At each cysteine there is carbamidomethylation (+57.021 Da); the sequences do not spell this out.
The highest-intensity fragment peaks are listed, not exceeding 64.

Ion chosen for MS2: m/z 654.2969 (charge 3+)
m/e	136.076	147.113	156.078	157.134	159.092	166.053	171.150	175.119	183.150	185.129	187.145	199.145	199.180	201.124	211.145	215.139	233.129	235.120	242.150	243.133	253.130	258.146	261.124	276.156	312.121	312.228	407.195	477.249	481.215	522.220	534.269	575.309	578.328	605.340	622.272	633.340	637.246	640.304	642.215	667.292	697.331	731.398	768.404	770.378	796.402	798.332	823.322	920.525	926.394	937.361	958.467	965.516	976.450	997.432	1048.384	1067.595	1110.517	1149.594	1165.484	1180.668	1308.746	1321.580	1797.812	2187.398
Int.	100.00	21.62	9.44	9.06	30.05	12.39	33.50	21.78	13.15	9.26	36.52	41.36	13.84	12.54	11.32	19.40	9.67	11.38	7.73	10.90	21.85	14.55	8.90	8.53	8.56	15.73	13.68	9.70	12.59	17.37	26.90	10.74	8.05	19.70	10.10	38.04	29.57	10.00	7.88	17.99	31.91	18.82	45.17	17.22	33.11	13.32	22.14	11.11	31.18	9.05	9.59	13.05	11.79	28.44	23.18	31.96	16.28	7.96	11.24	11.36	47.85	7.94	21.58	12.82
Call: YPIEHGVVT(+27.99)NWDDMEK, very likely
Precursor error: +0.8 ppm; Share of listed intensity explained: 42%; Cleavages seen: 12 of 15; From protein: Actin (SMACR_04416, A0A8S8ZT67); Location: 69-84; Taxon: Sordaria macrospora; Observed mass: 1959.869 Da; Order taken from the database: I3-H5, V8-T9
Labelled peaks:
136.076,Y immonium
147.113,y1
159.092,W immonium
233.129,a2
258.146,y2-H2O
261.124,b2
276.156,y2
407.195,y3
477.249,int. PIEH
522.220,y4
534.269,int. PIEHG
633.340,int. PIEHGV
637.246,y5
640.304,b5
697.331,b6
768.404,a7
796.402,b7
823.322,y6
937.361,y7
1165.484,y9
1321.580,y11
1797.812,y15

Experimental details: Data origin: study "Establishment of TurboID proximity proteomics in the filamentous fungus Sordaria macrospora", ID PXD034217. Sample source (organism): Sordaria macrospora. The sample: material: mycelium; medium: Sordaria Westergaard's medium with 50 nM biotin and 40 mg/L arginine; time: 4 days growth; treatment: biotin boost 10 µM, 30 min; extract: biotin affinity purification (Strep-Tactin). The protease here was trypsin. The mass spectrometer was Q Exactive HF. Charge deconvolution was applied to those fragments whose charge was readable.